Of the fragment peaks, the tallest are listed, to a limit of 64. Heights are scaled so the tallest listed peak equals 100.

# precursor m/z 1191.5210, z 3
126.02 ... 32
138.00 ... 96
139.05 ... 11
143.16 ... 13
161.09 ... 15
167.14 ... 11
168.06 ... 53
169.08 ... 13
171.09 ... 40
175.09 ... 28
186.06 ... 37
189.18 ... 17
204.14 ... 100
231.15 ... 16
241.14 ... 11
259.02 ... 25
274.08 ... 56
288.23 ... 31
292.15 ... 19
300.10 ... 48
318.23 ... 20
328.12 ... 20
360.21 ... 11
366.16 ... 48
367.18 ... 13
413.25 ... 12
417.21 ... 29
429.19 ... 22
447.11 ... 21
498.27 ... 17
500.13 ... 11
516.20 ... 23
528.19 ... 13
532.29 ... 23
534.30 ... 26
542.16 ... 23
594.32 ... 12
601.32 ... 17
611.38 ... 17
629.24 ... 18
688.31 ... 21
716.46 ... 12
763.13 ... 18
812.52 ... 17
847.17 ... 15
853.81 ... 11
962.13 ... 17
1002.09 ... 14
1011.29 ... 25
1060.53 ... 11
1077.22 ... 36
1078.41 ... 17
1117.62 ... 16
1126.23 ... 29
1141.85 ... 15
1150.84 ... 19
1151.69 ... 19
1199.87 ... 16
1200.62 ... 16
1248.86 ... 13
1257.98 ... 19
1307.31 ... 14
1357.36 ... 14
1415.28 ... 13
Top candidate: STEESLSEDVFTESELSPIREELVS(ph)S(ph)DELR, probability 40% / STEESLSEDVFTESELS(ph)PIREELVSS(ph)DELR, probability 20% / STEESLSEDVFTESELS(ph)PIREELVS(ph)SDELR, probability 15% / STEESLSEDVFTES(ph)ELSPIREELVSS(ph)DELR, probability 5%
Positional isomers that this scan does not fully resolve.
Observed mass: 3571.541 Da
Matched peaks for the leading candidate:
175.09 → y1
288.23 → y2
417.21 → y3
532.29 → y4
1078.41 → y8
189.18 → b2
318.23 → b3
447.11 → b4
534.30 → b5
601.32 → y5-H3PO4
1126.23 → y19-H3PO4^2+
171.09 → b2-H2O
300.10 → b3-H2O
429.19 → b4-H2O
516.20 → b5-H2O
629.24 → b6-H2O
161.09 → a2

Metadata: Sample from Homo sapiens. The sample: material: fresh frozen brain tissue; clinical group: normal brain. The mass spectrometer used for acquisition was Orbitrap Fusion Lumos. Fragments were measured at unit resolution, so match them within 0.5 m/z.